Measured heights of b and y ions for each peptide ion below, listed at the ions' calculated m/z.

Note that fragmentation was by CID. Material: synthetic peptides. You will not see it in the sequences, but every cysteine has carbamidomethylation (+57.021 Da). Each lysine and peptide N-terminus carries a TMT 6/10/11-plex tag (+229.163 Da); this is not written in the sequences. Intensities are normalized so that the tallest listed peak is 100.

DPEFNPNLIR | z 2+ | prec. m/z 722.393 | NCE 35
345.197	50	b1
401.287	1	y3
550.298	1	y9^2
571.292	16	b3
612.383	10	y5
832.404	25	b5
873.494	20	y7
1002.537	3	y8
1043.500	4	b7
1099.589	100	y9
1156.584	7	b8
1269.668	7	b9

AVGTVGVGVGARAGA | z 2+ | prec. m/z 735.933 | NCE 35
301.207	29	b1
374.215	2	y4
379.219	1	y9^2
400.276	24	b2
445.252	3	y5
457.297	14	b3
502.273	11	y6
507.788	2	y12^2
536.299	10	y13^2
558.345	20	b4
585.833	14	y14^2
601.342	9	y7
627.380	31	b12^2
657.413	30	b5
658.363	41	y8
662.899	16	b13^2
691.409	83	b14^2
714.435	100	b6
757.432	16	y9
813.503	23	b7
814.453	40	y10
870.525	19	b8
913.521	19	y11
969.593	15	b9
1014.569	14	y12
1026.615	11	b10
1071.591	51	y13
1097.652	5	b11
1170.659	30	y14

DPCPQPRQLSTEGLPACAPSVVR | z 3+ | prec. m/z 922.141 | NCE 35
274.187	1	y2
345.197	87	b1
442.250	2	b2
460.288	1	y4
478.753	8	y9^2
535.295	1	y10^2
540.777	10	b7^2
557.341	14	y5
563.805	1	y11^2
602.281	14	b3
604.806	5	b8^2
628.378	10	y6
661.348	6	b9^2
699.333	2	b4
704.864	2	b10^2
755.388	8	b11^2
778.909	2	y15^2
788.408	16	y7
819.909	21	b12^2
827.392	33	b5
848.420	55	b13^2
859.445	23	y8
904.962	28	b14^2
953.488	4	b15^2
956.498	100	y9
969.515	20	y18^2
989.007	9	b16^2
1033.544	2	y19^2
1069.582	20	y10
1082.071	41	y20^2
1104.541	18	b18^2
1126.604	41	y11
1153.067	1	b19^2
1162.086	8	y21^2
1196.583	4	b20^2
1208.604	2	b8
1246.117	10	b21^2
1255.646	6	y12
1295.651	27	b22^2
1356.694	6	y13
1408.720	1	b10
1443.726	5	y14
1556.810	3	y15
1638.811	1	b12
1684.869	3	y16
1695.832	1	b13
1808.916	5	b14

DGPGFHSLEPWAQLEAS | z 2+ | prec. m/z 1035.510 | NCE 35
345.197	8	b1
547.272	2	y5
556.293	2	b4
585.293	5	b9^2
618.309	1	y6
633.819	2	b10^2
684.333	1	y12^2
703.361	9	b5
726.859	13	b11^2
762.378	16	b12^2
826.407	78	b13^2
840.420	15	b6
882.949	49	b14^2
901.441	29	y8
927.452	11	b7
947.470	51	b15^2
982.989	68	b16^2
1040.536	12	b8
1143.568	1	y10
1169.579	100	b9
1230.600	2	y11
1266.632	2	b10
1367.659	3	y12
1452.711	10	b11
1523.748	13	b12
1651.807	2	b13
1725.823	7	y16

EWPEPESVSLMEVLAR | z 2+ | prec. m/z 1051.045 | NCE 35
359.240	27	y3
458.309	11	y4
459.758	2	y8^2
545.292	43	b2
587.351	3	y5
617.329	1	y11^2
642.345	4	b3
665.855	4	y12^2
718.392	6	y6
730.377	2	y13^2
771.387	43	b4
778.903	1	y14^2
831.476	7	y7
868.440	5	b5
871.943	10	y15^2
918.508	23	y8
997.483	19	b6
1017.576	13	y9
1084.515	6	b7
1104.608	20	y10
1183.583	10	b8
1233.651	5	y11
1270.615	5	b9
1330.703	65	y12
1383.699	4	b10
1459.746	9	y13
1514.740	3	b11
1556.799	100	y14
1643.782	7	b12
1742.878	19	y15
1855.935	3	b14
1926.972	6	b15

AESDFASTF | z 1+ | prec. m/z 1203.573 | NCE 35
430.250	15	b2
517.282	6	b3
632.309	100	b4
774.330	1	y7
779.377	47	b5
850.414	75	b6
903.373	2	y8
937.446	42	b7
1038.494	54	b8

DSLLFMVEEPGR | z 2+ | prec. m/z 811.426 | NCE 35
329.193	98	y3
343.677	2	y6^2
345.197	29	b1
432.229	26	b2
458.236	41	y4
545.313	49	b3
587.278	12	y5
658.397	86	b4
686.347	23	y6
805.466	6	b5
817.387	12	y7
936.506	63	b6
964.456	62	y8
1035.575	48	b7
1077.540	47	y9
1164.617	76	b8
1190.624	17	y10
1277.656	44	y11
1293.660	100	b9
1447.734	6	b11

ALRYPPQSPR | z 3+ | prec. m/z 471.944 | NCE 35
175.119	33	y1
244.135	2	y4^2
272.172	10	y2
285.700	100	b3^2
292.661	8	y5^2
301.207	10	b1
341.188	37	y6^2
359.204	16	y3
367.232	28	b4^2
414.291	24	b2
415.758	12	b5^2
422.719	7	y7^2
464.284	7	b6^2
487.262	9	y4
500.770	3	y8^2
528.314	37	b7^2
557.312	20	y9^2
570.393	9	b3
571.830	55	b8^2
584.315	50	y5
620.356	52	b9^2
681.368	62	y6
733.456	2	b4
844.431	15	y7